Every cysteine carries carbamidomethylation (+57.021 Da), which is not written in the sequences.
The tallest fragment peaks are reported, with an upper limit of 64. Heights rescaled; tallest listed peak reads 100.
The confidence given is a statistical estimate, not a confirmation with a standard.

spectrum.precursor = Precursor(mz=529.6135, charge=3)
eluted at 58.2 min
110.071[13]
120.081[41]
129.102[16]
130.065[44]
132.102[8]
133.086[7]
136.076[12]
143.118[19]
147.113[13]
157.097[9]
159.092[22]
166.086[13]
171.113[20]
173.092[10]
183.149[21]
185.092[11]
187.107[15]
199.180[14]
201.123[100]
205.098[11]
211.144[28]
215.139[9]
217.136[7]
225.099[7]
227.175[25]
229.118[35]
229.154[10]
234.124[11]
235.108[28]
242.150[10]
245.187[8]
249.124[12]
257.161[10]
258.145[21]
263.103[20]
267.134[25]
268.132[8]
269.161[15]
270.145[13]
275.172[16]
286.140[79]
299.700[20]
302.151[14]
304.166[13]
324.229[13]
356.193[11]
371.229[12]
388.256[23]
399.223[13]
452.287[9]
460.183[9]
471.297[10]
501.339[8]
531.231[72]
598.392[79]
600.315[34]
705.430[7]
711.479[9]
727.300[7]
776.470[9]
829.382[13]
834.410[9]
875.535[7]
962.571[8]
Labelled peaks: 147.11 [y1+]; 275.17 [y2+]; 388.26 [y3+]; 501.34 [y4+]; 598.39 [y5+]; 299.70 [y5++]; 711.48 [y6+]; 460.18 [b4+]; 129.10 [y1-H2O+]; 257.16 [y2-H2O+]; 258.15 [y2-NH3+]; 371.23 [y3-NH3+]; 727.30 [b7-H2O+]; 159.09 [W immonium]
Leading candidate: WSDAPSTMIPIIQK
P(correct): 0.99
Close rivals: none in contention
Mods: none
Molecular formula: C72H115N17O21S
Bond coverage: 7 of 13
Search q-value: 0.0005
Measured neutral mass: 1585.819 Da
Order not fixed by the main ion series: W1-A4, P5-M8

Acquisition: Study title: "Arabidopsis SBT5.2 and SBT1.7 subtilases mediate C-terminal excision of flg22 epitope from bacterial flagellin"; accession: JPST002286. Experimental condition: organism: Arabidopsis thaliana; strain: Columbia; material: leaf apoplastic fluid; genotype: wild type; extract: Lys-C/trypsin digest. Digestion of the proteins employed trypsin. MS instrument: Q Exactive | fragmentation: HCD.